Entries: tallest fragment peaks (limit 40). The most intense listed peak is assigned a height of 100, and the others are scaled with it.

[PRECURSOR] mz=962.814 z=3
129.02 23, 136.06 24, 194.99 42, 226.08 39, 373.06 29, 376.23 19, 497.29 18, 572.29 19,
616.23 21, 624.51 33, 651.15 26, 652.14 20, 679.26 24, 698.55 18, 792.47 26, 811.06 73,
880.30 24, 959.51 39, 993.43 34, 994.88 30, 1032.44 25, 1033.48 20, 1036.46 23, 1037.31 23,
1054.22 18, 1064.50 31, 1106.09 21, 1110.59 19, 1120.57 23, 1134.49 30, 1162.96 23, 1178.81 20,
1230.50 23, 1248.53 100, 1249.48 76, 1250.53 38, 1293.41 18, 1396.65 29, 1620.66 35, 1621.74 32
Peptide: GHNGWVTQIATTPQFPDMILSSSRDK
Match confidence: 90%
Molecular formula: C126H196N36O40S | Order taken from the database: G1-H2, N3-V6, T7-Q8, P13-Q14, P16-D17, M18-I19, S21-K26
Interpreted peaks: 129.02 y1-H2O, 194.99 b2, 497.29 b9++, 651.15 b6, 679.26 y6, 698.55 y12++, 792.47 y7, 811.06 y14++, 880.30 b8, 993.43 b9, 994.88 y18-H2O++, 1036.46 y9, 1064.50 b10, 1134.49 y10-NH3, 1230.50 y11-H2O, 1248.53 y11, 1249.48 y11 isotope, 1620.66 y14, 1621.74 y14 isotope

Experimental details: This one is from Xenopus laevis. Sample conditions: material: egg extract; extract: biotinylated H3.3 N-terminal tail peptide pull-down, streptavidin beads. Cleaved with trypsin. Instrument: Orbitrap Fusion (fragmentation by HCD). Fragment masses are of low resolution, good to about 0.5 m/z.